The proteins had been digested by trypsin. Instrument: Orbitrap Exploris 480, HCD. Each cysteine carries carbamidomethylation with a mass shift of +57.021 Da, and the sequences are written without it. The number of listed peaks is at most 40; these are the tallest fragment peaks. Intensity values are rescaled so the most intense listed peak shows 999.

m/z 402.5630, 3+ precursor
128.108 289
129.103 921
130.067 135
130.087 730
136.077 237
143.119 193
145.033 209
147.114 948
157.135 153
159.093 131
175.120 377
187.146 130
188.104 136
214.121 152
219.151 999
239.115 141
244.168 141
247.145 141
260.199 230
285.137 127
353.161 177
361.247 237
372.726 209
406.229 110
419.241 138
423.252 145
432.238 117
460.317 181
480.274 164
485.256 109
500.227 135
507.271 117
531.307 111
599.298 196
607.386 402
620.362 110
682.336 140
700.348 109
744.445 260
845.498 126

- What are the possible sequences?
  FVNTHFVTLK
Match probability: 99%

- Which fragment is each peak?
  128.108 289 ?
129.103 921 y1-H2O+
130.067 135 ?
130.087 730 y1-NH3+
136.077 237 ?
143.119 193 ?
145.033 209 ?
147.114 948 y1+
157.135 153 ?
159.093 131 ?
175.120 377 ?
187.146 130 ?
188.104 136 ?
214.121 152 internal-VN
219.151 999 a2+
239.115 141 internal-TH
244.168 141 ?
247.145 141 b2+
260.199 230 y2+
285.137 127 internal-HF
353.161 177 internal-NTH
361.247 237 y3+
372.726 209 y6++
406.229 110 ?
419.241 138 ?
423.252 145 y7++
432.238 117 ?
460.317 181 y4+
480.274 164 y8++
485.256 109 internal-THFV
500.227 135 internal-NTHF
507.271 117 ?
531.307 111 ?
599.298 196 b5+
607.386 402 y5+
620.362 110 ?
682.336 140 ?
700.348 109 ?
744.445 260 y6+
845.498 126 y7+